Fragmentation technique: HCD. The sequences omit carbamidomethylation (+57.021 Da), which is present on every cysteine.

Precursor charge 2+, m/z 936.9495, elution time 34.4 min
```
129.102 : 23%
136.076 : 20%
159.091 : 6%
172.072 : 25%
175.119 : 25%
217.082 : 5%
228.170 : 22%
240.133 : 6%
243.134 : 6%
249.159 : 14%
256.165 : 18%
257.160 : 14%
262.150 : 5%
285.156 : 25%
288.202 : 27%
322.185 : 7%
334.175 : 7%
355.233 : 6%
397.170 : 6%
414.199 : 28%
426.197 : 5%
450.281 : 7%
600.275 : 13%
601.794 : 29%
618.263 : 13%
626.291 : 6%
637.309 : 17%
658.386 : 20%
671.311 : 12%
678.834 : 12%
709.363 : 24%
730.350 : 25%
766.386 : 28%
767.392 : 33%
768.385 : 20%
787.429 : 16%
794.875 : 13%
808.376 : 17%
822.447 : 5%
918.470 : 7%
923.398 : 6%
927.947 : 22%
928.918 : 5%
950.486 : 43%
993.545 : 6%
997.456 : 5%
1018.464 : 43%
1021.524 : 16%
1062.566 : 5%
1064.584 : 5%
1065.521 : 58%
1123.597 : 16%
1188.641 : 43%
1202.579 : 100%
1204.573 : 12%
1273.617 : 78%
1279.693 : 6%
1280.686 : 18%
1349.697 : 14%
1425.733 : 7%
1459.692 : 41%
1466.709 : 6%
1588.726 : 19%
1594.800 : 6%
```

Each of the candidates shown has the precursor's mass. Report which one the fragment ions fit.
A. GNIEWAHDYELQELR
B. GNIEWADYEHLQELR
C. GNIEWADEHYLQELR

A
b and y ions with a match: 21 for A, 16 for B and 16 for C.

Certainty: 99%
Peak annotations: 136.08 [imm Y] | 159.09 [imm W] | 172.07 [b2] | 175.12 [y1] | 243.13 [IE internal] | 257.16 [a3] | 285.16 [b3] | 288.20 [y2] | 397.17 [b4-NH3] | 414.20 [b4] | 600.28 [b5] | 601.79 [y9++] | 637.31 [y10++] | 658.39 [y5] | 671.31 [b6] | 730.35 [y11++] | 787.43 [y6] | 794.88 [y12++] | 808.38 [b7] | 923.40 [b8] | 927.95 [p-H2O++] | 950.49 [y7] | 1065.52 [y8] | 1202.58 [y9] | 1273.62 [y10] | 1459.69 [y11] | 1588.73 [y12]